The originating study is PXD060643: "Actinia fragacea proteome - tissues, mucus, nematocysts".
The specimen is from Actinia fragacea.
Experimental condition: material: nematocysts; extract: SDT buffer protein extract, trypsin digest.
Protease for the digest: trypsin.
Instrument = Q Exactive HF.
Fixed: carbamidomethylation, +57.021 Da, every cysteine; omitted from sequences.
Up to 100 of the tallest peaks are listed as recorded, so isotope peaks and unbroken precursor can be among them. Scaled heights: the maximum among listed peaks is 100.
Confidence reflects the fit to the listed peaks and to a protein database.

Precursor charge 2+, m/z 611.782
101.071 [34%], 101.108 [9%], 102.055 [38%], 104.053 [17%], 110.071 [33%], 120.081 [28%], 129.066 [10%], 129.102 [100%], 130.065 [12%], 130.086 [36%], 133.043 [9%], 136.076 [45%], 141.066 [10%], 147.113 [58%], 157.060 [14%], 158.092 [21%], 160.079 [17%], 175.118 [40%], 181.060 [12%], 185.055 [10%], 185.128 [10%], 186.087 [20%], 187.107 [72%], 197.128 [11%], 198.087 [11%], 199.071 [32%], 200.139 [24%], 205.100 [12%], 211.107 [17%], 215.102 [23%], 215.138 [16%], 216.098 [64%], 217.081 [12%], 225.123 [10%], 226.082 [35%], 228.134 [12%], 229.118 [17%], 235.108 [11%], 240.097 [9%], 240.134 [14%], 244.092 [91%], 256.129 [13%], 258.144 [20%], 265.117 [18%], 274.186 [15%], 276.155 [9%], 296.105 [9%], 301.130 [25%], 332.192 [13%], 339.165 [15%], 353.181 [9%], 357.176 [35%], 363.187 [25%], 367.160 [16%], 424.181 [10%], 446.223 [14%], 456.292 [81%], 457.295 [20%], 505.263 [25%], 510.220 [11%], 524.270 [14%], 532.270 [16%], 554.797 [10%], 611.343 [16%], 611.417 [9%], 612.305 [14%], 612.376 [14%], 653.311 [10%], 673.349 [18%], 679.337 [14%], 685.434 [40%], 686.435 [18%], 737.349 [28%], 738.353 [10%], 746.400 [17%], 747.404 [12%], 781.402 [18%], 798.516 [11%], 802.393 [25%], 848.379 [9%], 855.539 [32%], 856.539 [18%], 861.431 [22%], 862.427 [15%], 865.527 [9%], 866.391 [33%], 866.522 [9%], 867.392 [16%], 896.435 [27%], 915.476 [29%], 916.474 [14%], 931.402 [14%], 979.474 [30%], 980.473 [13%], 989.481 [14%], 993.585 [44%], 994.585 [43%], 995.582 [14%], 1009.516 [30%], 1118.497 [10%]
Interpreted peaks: 101.108 K immonium, 102.055 E immonium, 104.053 M immonium, 129.102 y1-H2O, 130.086 y1-NH3, 147.113 y1, 216.098 a2, 226.082 b2-H2O, 244.092 b2, 258.144 y2-H2O, 276.155 y2, 339.165 b3-H2O, 357.176 b3, 363.187 y3, 446.223 y4-CH4SO, 510.220 y4, 673.349 y6-CH4SO, 737.349 y6, 738.353 y6 iso1, 802.393 y7-CH4SO, 848.379 y7-H2O, 866.391 y7, 867.392 y7 iso1, 915.476 y8-CH4SO, 916.474 y8-CH4SO iso1, 979.474 y8, 980.473 y8 iso1
Putative IDs:
1) NELENLM[+15.9949]SEK	fairly confident, 90%
Intensity explained: 36%; Bond coverage: 7 of 9; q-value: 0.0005; Precursor neutral mass: 1221.549 Da; Order not shown by the fragments: N1-E2, N5-L6
Likely co-fragmented peptide: MTQDTLEEVR (2+, m/z 611.29): 175.118 y1, 274.186 y2, 532.270 y4, 746.400 y6, 861.431 y7, 989.481 y8